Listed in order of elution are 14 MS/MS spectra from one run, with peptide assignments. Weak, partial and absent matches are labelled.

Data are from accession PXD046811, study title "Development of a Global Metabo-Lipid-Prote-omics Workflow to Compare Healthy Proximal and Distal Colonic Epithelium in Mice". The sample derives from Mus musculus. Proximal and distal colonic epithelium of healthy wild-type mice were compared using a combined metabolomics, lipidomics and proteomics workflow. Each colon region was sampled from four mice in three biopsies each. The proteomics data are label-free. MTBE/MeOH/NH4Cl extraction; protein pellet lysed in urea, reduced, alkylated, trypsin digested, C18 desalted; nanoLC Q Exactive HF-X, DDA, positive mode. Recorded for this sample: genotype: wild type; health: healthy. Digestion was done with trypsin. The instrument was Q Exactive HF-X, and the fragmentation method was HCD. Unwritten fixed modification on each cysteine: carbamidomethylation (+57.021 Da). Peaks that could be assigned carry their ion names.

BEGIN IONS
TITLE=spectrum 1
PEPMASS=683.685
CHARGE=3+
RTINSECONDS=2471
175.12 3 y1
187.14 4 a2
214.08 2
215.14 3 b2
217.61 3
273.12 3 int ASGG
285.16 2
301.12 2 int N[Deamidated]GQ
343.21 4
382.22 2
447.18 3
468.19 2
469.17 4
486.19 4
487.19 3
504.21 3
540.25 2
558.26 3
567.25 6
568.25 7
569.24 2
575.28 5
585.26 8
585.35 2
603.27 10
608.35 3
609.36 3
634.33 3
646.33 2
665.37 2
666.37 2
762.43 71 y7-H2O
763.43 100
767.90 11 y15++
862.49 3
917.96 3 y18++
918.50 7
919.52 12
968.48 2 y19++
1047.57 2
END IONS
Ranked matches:
* ITN[Deamidated]GQPQQTTGAASGGYIKR | 50%
* none of these | 50%

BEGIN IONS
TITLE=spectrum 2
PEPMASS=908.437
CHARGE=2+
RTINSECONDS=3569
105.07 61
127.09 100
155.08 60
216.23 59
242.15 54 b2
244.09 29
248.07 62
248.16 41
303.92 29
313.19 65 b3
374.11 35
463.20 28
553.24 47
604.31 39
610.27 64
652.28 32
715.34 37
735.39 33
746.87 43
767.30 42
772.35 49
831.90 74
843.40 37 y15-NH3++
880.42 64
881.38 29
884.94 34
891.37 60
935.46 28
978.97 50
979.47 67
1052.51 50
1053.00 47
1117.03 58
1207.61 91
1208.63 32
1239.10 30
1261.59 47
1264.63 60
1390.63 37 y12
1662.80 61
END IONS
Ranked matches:
* LQALEGEN[Deamidated]TEAQELNR | 15%
* LQALEGENTEAQELN[Deamidated]R | 15%
* LQALEGENTEAQ[Deamidated]ELNR | 5%
* none of these | 65%
Localization is not certain.

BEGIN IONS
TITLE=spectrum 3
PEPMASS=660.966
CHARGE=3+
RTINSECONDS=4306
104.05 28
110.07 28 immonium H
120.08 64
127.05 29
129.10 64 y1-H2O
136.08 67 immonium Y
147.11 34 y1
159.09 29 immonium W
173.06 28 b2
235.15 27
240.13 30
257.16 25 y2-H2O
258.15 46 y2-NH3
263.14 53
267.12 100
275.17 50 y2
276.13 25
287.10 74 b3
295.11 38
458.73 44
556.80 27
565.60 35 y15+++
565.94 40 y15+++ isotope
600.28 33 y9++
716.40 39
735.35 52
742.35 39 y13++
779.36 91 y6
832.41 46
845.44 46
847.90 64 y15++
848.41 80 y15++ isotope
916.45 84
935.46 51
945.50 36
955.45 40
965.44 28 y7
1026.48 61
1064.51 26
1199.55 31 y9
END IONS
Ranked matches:
* N[Deamidated]GNPNGGGLPHWPEYDQK | 85%
* none of these | 15%
Cleavages seen: 8 of 17

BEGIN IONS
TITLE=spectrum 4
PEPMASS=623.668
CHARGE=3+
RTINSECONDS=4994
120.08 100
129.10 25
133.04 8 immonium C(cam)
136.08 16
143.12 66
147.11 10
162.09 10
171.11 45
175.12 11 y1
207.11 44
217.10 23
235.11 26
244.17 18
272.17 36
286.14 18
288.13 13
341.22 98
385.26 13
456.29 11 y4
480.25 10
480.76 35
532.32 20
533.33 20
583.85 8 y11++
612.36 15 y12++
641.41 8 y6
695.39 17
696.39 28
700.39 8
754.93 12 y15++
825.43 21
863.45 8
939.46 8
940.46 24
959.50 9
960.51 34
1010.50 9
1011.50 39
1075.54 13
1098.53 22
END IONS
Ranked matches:
* LSCN[Deamidated]GLGPSDLLGKPLAR | 85%
* none of these | 15%
Cleavages seen: 6 of 17; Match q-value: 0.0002

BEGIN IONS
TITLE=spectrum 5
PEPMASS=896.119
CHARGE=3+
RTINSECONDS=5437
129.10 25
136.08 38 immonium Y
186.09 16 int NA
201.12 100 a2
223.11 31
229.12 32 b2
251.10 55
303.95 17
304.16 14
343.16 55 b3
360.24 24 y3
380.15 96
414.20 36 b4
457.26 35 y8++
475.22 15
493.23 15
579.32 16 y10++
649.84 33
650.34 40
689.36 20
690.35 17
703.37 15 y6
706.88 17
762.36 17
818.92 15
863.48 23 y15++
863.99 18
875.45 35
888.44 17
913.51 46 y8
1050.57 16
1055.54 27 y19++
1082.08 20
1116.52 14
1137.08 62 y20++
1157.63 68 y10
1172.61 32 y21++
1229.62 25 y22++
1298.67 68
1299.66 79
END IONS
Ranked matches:
* DINAYN[Ammonia-loss]GETPTEKLPFPIIDDKGR | 35%
* none of these | 65%

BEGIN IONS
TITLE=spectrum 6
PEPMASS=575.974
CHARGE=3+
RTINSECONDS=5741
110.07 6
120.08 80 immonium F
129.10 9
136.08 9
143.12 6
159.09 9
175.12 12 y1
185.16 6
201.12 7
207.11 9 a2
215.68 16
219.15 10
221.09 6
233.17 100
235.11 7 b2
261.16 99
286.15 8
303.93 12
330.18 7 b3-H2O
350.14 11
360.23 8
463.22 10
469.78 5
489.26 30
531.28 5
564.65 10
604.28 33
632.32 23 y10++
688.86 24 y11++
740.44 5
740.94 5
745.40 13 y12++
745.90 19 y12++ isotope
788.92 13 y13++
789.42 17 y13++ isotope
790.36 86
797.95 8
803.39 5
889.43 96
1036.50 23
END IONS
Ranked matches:
* FSLLSVNPVEFCRR at M+2 | 90%
Cleavages seen: 5 of 13; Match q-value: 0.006

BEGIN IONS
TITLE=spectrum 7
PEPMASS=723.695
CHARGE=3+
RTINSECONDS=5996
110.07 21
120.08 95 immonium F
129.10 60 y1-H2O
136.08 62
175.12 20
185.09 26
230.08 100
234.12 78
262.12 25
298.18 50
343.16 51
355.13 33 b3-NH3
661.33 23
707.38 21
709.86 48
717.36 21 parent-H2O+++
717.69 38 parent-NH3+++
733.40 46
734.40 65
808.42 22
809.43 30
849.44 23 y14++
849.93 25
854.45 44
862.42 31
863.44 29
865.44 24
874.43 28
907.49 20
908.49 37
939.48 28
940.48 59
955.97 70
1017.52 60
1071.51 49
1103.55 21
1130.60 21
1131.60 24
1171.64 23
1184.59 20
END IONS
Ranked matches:
* QQDVLCFLEANKIGFEEK at M+1 | 55%
* none of these | 45%

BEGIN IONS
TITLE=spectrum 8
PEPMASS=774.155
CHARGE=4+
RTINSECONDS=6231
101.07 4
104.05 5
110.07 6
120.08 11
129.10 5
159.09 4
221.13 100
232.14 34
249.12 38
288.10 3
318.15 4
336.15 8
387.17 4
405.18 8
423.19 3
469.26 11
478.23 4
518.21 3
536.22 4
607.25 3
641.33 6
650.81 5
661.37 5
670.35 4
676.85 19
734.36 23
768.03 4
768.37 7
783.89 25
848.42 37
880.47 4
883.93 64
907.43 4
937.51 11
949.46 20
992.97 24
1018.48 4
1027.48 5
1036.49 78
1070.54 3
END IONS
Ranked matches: none found

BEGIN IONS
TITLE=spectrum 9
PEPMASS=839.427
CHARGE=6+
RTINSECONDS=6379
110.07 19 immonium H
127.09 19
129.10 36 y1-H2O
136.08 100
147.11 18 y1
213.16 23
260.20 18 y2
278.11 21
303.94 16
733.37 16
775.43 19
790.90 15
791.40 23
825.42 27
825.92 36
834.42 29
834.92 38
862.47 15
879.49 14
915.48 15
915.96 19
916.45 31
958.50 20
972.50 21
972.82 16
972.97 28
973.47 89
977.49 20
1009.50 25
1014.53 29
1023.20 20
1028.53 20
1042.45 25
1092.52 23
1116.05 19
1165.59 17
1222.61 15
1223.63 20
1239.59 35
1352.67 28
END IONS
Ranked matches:
* WQQFNSDLNNIWAWLGETEEELDRLQHLALSTDIHTIESHIK at M+1 | 20%
* YLQKPMYEVQWKVVEEINGNNYVYIDPTQLPYDHKWEFPR at M+2 | 20%
* YLQKPMYEVQWKVVEEIN[Deamidated]GNNYVYIDPTQLPYDHKWEFPR at M+1 | 10%
* none of these | 50%

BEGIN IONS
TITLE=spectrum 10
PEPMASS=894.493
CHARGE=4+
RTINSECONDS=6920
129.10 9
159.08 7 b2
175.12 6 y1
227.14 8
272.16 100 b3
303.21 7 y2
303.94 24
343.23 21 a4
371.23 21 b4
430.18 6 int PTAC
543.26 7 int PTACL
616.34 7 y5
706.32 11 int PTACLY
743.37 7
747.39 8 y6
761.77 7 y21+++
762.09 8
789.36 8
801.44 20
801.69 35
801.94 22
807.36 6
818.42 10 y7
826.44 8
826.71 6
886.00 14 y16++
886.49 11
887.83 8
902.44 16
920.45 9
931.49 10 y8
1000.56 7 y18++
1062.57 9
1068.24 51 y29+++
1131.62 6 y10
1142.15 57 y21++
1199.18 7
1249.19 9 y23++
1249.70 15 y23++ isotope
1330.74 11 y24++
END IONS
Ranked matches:
* TGLVPTACLYTIPSVTKPSTQLLSLLAMSPEKR at M+2 | 90%
Cleavages seen: 15 of 32; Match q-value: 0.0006

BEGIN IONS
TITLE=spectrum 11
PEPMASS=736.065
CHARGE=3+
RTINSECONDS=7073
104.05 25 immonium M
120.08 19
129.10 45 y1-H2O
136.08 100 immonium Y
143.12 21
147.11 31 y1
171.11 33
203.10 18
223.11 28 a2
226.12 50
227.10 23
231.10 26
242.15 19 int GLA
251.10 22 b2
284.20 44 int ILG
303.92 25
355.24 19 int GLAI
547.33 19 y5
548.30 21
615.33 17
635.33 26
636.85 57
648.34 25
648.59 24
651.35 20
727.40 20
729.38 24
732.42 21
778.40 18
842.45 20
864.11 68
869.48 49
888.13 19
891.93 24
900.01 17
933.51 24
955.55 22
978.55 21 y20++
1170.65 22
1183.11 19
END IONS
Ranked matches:
* YSSASEAISKAD[Dehydrated]GLAILGVLMK | 10%
* YSSASEAIS[Dehydrated]KADGLAILGVLMK | 5%
* YSS[Dehydrated]ASEAISKADGLAILGVLMK | 5%
* YSSAS[Dehydrated]EAISKADGLAILGVLMK | 5%
* none of these | 75%
Localization is not certain.

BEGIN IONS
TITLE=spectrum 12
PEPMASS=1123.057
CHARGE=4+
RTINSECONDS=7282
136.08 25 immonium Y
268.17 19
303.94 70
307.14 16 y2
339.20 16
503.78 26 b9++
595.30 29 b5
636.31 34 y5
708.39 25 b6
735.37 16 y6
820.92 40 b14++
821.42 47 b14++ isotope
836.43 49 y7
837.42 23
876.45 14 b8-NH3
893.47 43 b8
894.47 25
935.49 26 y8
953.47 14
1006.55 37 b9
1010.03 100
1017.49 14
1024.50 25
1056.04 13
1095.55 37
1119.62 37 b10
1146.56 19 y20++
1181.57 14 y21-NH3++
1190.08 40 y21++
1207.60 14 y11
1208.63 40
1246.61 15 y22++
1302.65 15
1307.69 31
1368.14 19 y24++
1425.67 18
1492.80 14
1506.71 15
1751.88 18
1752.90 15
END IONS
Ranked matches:
* HVQMVLGQLIDENYLDQLSEEVNDKLQESGQVTVSELCK at M+1 | 85%
* none of these | 15%
Cleavages seen: 16 of 38; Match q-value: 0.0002

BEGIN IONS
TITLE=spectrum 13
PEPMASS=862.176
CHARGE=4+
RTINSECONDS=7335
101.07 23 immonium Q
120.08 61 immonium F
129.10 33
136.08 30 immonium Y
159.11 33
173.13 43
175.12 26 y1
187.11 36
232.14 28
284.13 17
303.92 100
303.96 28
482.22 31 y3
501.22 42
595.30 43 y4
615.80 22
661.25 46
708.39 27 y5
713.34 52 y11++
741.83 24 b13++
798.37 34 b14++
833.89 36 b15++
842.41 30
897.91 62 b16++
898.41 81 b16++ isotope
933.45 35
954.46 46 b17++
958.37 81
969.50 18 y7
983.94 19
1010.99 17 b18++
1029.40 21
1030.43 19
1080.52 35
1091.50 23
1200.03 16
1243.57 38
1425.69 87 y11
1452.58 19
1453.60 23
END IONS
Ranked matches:
* YDKN[Deamidated]SDGKIEMAELAQILPTEENFLLCFR | 75%
* none of these | 25%

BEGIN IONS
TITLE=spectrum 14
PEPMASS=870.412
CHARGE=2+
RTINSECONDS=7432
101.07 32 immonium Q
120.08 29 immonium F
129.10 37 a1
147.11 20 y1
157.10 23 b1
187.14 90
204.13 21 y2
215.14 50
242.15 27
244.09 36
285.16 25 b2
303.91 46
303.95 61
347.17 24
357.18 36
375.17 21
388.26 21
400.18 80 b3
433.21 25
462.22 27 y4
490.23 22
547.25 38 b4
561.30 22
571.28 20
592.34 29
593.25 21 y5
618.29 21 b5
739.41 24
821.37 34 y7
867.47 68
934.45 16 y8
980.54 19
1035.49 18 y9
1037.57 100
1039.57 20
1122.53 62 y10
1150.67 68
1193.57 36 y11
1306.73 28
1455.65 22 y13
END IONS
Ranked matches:
* [Carbamyl]-LQDFASTIEVMEEGK | 90%
Cleavages seen: 12 of 14; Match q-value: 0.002